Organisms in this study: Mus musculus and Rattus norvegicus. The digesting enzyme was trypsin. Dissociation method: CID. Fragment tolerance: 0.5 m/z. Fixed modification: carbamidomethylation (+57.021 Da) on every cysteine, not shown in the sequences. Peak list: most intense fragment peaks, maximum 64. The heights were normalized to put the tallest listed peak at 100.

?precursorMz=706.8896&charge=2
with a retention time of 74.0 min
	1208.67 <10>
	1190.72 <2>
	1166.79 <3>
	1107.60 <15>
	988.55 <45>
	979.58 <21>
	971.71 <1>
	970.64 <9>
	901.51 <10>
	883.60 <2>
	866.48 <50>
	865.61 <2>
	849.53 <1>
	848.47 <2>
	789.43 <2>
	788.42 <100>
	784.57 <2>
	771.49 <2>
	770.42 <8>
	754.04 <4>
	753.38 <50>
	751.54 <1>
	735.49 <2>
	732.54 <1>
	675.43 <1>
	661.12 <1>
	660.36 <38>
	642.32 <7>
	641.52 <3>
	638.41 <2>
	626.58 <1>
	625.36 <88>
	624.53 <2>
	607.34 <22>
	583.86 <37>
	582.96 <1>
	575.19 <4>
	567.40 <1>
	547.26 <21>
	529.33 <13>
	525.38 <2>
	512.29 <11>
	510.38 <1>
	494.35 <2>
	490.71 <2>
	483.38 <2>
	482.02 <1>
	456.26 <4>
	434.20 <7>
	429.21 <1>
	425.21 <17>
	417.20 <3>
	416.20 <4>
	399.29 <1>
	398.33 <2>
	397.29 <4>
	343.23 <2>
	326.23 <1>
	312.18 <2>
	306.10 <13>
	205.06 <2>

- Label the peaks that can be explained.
  205.06: y1 +W
306.10: y2 +T
434.20: y3 +Q
547.26: y4 +L
660.36: y5 +I
788.42: y6 +Q
901.51: y7 +L
988.55: y8 +S
425.21: b4
512.29: b5 +S
625.36: b6 +L
753.38: b7 +Q
866.48: b8 +I
979.58: b9 +L
1107.60: b10 +Q
1208.67: b11 +T
416.20: y3-H2O
529.33: y4-H2O
642.32: y5-H2O
770.42: y6-H2O
883.60: y7-H2O
1166.79: y10-H2O
607.34: b6-H2O
735.49: b7-H2O
848.47: b8-H2O
1190.72: b11-H2O
397.29: a4
789.43: y6 isotope

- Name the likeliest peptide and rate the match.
  LDPVSLQILQTW (very strong, 99%)